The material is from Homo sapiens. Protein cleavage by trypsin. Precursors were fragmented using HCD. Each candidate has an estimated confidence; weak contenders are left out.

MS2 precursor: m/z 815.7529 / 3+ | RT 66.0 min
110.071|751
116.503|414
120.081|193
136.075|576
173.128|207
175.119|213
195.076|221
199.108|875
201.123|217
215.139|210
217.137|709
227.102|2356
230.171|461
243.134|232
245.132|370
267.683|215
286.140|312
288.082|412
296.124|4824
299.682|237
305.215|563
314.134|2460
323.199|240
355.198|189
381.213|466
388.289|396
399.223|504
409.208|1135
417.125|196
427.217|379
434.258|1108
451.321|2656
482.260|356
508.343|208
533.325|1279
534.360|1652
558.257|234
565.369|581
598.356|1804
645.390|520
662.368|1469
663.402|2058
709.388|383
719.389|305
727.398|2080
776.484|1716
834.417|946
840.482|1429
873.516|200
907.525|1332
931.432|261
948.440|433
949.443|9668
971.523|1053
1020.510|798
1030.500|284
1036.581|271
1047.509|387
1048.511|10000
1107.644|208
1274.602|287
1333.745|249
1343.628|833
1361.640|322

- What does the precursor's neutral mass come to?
  (m/z − 1.00728) × 3 = 2444.237 Da.

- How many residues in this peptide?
  16 amino acid residues.

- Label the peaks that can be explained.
  y1 +K[+304.2071] = 451.32, y2 +M[+15.9949] = 598.36, y2(2+) = 299.68, y3 +E = 727.40, y4 +L = 840.48, y5 +M = 971.52, b1 +[+304.2071]-E = 434.26, b2 +V = 533.33, b3 +E = 662.37, b4 +G = 719.39, b5 +D = 834.42, b6 +D = 949.44, b7 +V = 1048.51, b9 +PE = 1274.60, b10 +S = 1361.64, y2-CH4SO = 534.36, y2-CH4SO(2+) = 267.68, y3-CH4SO = 663.40, y3-H2O = 709.39, y3-H2O(2+) = 355.20, y4-CH4SO = 776.48, y5-CH4SO = 907.53, y7-CH4SO = 1107.64, b6-H2O = 931.43, b7-H2O = 1030.50, b10-H2O = 1343.63, a7 = 1020.51, int. SI-CO = 173.13, int. PE-CO = 199.11, int. SI = 201.12, int. LE-CO = 215.14, int. IM-CO = 217.14, int. PE = 227.10, int. LE = 243.13, int. IM = 245.13, int. VEG = 286.14, int. GDD = 288.08, int. PES-H2O = 296.12, int. PES = 314.13, int. EGDD = 417.13, int. PESI = 427.22, int. PESIM = 558.26, whole tag = 305.22

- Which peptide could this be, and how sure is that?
  * [+304.2071]-EVEGDDVPESIMLEM[+15.9949]K[+304.2071] (prob. 99%)